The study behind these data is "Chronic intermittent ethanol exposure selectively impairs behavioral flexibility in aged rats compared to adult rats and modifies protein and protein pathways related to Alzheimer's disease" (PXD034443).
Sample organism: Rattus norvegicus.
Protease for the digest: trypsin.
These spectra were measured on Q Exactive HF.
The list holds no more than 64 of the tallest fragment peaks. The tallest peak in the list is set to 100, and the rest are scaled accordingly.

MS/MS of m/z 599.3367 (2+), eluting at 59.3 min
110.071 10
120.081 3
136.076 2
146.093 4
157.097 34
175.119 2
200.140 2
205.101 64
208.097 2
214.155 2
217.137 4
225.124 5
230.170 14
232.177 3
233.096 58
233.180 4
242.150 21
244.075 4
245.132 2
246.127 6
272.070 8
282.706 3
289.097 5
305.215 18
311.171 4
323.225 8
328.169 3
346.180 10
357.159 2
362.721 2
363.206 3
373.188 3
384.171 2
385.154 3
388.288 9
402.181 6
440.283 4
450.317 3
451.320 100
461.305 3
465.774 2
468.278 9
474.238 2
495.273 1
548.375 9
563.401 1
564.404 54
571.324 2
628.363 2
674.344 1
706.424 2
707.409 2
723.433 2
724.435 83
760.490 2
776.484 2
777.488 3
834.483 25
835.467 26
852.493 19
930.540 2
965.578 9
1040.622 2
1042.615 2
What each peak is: y1 451.320 | y2 564.404 | y3 724.435 | y4 852.493 | y5 965.578 | b2 233.096 | b3 346.180 | b4 474.238 | y3-H2O 706.424 | y3-NH3 707.409 | y4-H2O 834.483 | y4-NH3 835.467 | b3-H2O 328.169 | a2 205.101 | int. LQ-CO 214.155 | int. ML-CO 217.137 | int. LQ 242.150 | int. ML 245.132 | int. QC(cam) 289.097 | int. MLQ 373.188 | int. LQC(cam) 402.181 | cleaved tag 305.215
Top hit: TMLQC(cam)LK(tmtpro)
Match confidence: secure
Precursor mass error: +0.5 ppm
Intensity explained: 73%
Bond coverage: 5 of 6
Organism: Rattus norvegicus
Observed mass: 1196.659 Da